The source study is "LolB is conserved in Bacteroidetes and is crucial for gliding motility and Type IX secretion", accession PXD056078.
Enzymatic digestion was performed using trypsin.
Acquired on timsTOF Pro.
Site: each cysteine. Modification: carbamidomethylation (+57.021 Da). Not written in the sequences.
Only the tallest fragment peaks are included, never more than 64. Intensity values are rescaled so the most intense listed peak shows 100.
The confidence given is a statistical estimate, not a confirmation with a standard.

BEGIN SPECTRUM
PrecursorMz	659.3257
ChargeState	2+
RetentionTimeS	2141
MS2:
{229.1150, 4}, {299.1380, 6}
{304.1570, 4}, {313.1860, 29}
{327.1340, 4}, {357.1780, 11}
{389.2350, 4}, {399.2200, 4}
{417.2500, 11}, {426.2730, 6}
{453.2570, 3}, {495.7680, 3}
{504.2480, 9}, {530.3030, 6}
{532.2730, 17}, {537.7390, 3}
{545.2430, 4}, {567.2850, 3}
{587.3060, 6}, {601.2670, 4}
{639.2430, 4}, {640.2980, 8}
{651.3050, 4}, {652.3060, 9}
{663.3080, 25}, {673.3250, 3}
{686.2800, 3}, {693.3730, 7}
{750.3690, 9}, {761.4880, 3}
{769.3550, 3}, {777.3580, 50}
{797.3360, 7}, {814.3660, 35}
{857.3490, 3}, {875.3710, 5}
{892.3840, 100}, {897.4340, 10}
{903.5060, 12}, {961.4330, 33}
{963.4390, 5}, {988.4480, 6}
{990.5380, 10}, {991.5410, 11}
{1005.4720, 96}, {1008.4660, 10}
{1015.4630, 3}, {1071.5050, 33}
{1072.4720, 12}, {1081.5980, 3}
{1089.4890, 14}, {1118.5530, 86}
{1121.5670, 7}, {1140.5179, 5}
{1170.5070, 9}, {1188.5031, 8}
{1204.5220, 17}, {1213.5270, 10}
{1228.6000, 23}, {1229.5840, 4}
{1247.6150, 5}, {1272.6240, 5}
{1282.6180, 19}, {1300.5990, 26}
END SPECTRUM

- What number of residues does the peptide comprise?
  11 residues in total.

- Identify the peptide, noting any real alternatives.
  AQLLDNMDLER
Probability correct: 0.99

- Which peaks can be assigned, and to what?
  {"304.16": "y2", "313.19": "b3", "417.25": "y3", "426.27": "b4", "532.27": "y4", "663.31": "y5", "769.36": "b7-NH3", "777.36": "y6", "875.37": "y7-NH3", "892.38": "y7", "988.45": "y8-NH3", "1005.47": "y8", "1118.55": "y9", "1228.60": "y10-H2O", "1229.58": "y10-NH3"}
Another precursor seems to contribute: IDQFYDM[+15.9949]IEK/2 at m/z 659.30, with b3 357.18, b4 504.25, y5 651.31, y6 814.37, y7 961.43, y8 1089.49, y9 1204.52